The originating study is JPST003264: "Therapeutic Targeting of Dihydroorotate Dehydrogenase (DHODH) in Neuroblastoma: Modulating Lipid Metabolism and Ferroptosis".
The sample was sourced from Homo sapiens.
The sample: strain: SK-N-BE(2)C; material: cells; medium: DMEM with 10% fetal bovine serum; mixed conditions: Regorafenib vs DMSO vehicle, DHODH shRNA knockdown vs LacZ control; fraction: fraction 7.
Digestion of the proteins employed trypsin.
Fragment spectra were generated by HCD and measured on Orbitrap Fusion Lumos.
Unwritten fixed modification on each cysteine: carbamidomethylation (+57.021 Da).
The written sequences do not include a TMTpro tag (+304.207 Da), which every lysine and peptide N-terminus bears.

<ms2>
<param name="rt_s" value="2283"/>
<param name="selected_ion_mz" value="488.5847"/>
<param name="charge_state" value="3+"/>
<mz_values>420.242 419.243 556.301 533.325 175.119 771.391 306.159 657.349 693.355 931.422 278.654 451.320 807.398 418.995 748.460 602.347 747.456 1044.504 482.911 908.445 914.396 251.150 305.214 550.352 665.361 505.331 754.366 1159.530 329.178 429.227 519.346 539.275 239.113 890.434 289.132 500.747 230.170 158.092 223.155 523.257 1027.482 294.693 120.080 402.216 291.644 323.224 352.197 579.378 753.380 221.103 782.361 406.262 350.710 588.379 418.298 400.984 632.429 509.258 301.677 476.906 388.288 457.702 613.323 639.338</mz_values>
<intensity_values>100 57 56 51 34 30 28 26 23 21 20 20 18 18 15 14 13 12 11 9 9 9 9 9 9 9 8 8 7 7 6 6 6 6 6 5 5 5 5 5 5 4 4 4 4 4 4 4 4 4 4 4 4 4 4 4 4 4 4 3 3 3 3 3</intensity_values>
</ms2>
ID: DLCNTHLMR - 0.99
Monoisotopic mass: 1462.7345 Da; Precursor mass error: -1.6 ppm; Intensity explained: 77%; Bonds covered: 8 of 8; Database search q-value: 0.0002; Protein: DNA-dependent protein kinase catalytic subunit (PRKDC, P78527); Order taken from the database: none
What each peak is: 175.119: y_1, 306.159: y_2, 419.243: y_3, 556.301: y_4, 278.654: y_4^2, 657.349: y_5, 329.178: y_5^2, 771.391: y_6, 931.422: y_7, 1044.504: y_8, 420.242: b_1, 533.325: b_2, 693.355: b_3, 807.398: b_4, 908.445: b_5, 523.257: b_6^2, 158.092: y_1-NH3, 289.132: y_2-NH3, 402.216: y_3-NH3, 539.275: y_4-NH3, 639.338: y_5-H2O, 753.380: y_6-H2O, 754.366: y_6-NH3, 914.396: y_7-NH3, 457.702: y_7-NH3^2, 890.434: b_5-H2O, 505.331: a_2, 665.361: a_3, 482.911: parent-NH3^3, 221.103: TH-H2O internal, 223.155: HL-CO internal, 239.113: TH internal, 251.150: HL internal, 352.197: THL internal, 305.214: whole tag